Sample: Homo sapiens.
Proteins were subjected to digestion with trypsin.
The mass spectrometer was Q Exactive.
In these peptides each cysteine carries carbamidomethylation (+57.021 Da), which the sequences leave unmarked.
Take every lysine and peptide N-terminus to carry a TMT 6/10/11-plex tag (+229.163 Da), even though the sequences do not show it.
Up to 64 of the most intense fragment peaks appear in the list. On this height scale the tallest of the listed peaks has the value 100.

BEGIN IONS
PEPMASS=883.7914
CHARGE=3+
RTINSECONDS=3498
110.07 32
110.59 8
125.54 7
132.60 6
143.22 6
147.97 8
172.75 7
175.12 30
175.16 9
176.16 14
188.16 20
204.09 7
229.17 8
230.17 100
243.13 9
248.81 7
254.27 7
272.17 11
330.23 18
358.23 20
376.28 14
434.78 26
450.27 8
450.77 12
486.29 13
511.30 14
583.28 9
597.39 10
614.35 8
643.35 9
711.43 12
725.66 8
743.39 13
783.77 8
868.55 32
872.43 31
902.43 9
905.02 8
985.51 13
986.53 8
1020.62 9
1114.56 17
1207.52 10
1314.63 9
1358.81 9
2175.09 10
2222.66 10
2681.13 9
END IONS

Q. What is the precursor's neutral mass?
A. 2648.352 Da, obtained as 3 × (m/z − 1.00728).

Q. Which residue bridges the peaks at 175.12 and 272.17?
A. Spacing 97.05 -> proline (P), residue mass 97.05.

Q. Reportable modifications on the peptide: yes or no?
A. No modification to report.

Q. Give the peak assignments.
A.
y1 +R 175.12
y2 +P 272.17
y5 +PAA 511.30
y6 +K 868.55
y6++ 434.78
b1 +Q 358.23
b2 +Q 486.29
b3 +Q 614.35
b4 +E 743.39
b5 +E 872.43
b6 +L 985.51
b7 +E 1114.56
b9 +AE 1314.63
a1 330.23
EL internal 243.13
imm(H) 110.07
tag ion 230.17

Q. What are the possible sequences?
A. QQQEELEAEHGTGDKPAAPR
Match confidence: 0.99

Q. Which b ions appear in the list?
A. b1, b2, b3, b4, b5, b6, b7 and b9.

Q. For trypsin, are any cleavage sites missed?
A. Missed cleavages: none.